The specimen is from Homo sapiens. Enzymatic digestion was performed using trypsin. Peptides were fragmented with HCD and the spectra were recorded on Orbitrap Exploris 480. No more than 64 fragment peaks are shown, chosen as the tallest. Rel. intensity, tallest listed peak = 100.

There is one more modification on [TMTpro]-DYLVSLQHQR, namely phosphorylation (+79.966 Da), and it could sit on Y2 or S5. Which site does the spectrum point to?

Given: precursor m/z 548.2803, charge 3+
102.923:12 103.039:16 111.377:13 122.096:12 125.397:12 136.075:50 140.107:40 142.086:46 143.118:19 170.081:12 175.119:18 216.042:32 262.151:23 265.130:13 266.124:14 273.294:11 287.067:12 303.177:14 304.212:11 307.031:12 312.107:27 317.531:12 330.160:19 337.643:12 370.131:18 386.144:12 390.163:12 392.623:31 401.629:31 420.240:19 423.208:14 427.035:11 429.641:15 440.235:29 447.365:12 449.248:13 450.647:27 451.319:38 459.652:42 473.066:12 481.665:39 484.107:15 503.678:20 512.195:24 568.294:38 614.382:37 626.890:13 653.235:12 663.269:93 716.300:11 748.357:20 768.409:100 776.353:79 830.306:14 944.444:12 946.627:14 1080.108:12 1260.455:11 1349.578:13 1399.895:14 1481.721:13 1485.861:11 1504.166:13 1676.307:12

Site = Y2; peptide = [TMTpro]-DY[Phospho]LVSLQHQR. What is seen for b2+ at 663.269, y6+ at 768.409 and b3+ at 776.353 fits Y2 and does not fit S5.

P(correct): 0.99
Ions assigned:
ion	m/z
y1+	175.12
y2+	303.18
y3+	440.24
y4+	568.29
y6+	768.41
b1+	420.24
b2+	663.27
b3+	776.35
y3-NH3+	423.21
b5-H2O+	944.44
a3+	748.36
immonium Y	136.08
immonium Y(ph)	216.04